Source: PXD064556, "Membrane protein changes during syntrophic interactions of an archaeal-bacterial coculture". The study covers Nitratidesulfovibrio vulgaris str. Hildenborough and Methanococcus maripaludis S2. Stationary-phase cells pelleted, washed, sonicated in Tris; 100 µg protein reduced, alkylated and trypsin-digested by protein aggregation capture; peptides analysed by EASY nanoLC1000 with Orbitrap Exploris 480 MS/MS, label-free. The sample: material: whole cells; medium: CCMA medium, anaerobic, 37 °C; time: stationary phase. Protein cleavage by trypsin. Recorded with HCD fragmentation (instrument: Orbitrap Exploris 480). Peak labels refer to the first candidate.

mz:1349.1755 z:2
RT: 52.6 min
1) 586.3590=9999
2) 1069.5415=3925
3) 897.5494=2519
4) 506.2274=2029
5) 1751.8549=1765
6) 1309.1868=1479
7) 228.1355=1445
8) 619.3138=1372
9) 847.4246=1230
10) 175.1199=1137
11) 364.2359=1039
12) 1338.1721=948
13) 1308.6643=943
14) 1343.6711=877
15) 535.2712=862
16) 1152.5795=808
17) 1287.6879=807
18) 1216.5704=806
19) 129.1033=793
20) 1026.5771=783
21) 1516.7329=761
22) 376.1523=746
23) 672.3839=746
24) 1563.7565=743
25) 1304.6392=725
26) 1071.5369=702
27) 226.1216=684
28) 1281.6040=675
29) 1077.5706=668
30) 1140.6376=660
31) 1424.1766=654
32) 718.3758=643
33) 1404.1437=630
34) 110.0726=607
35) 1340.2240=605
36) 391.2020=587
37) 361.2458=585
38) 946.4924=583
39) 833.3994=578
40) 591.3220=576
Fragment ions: 129.10 [y1-18], 226.12 [int PQ], 228.14 [b2], 361.25 [y3], 391.20 [b3], 506.23 [b4], 586.36 [y5], 619.31 [b5], 718.38 [b6], 847.42 [b7], 897.55 [y8], 946.49 [b8], 1026.58 [y9], 1140.64 [y10], 1281.60 [b11], 1287.69 [y11], 1563.76 [y13], 1751.85 [y15]
Best match: NIYDIVEVGMM(+15.99)EFNEPTIPQTIK (confidence 0.70); or NIYDIVEVGM(+15.99)MEFNEPTIPQTIK (confidence 0.25)
Positional isomers that this scan does not fully resolve.
Species: Methanococcus maripaludis